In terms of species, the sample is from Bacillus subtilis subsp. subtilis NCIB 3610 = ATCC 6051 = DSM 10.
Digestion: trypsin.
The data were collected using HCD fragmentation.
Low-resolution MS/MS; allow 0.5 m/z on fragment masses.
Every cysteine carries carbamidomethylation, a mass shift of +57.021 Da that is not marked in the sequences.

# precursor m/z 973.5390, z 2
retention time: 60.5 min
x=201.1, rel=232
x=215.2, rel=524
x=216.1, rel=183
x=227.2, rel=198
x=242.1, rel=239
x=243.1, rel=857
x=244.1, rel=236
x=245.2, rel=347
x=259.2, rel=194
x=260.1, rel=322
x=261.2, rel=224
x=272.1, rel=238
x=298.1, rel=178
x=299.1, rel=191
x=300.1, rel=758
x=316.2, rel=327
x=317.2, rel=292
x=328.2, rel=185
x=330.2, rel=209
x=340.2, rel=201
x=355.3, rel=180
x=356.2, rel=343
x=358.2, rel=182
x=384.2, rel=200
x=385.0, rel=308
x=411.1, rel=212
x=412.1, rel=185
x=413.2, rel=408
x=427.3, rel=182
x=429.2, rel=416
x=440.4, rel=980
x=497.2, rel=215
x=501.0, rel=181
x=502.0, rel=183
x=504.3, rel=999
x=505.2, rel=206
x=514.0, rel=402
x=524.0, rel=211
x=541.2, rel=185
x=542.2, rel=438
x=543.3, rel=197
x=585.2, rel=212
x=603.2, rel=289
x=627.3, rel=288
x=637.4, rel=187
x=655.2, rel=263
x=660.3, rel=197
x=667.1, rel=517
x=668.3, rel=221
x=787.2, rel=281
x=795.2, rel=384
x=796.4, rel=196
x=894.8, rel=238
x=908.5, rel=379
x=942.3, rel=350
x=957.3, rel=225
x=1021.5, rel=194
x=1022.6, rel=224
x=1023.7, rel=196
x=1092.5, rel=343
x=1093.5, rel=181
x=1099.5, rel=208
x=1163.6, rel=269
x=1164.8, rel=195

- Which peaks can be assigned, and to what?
  260.1  y2
504.3  y4
667.1  y5
795.2  y6
908.5  y7
1021.5  y8
1092.5  y9
1163.6  y10
243.1  b2
356.2  b3
413.2  b4
542.2  b5
655.2  b6
242.1  y2-H2O
524.0  b5-H2O
215.2  a2
328.2  a3
627.3  a6
505.2  y4 iso1
543.3  b5 iso1
1093.5  y9 iso1

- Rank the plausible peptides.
  * IELGEIQAALLQYPM[Oxidation]IK, 99%

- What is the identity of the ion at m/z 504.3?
  m/z 504.3 corresponds to y4, i.e. the last 4 residues (PMIK), charge 1+.

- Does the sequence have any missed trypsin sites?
  None present.

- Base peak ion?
  At m/z 504.3 the ion is y4, which denotes the last 4 residues (PMIK), charge 1+.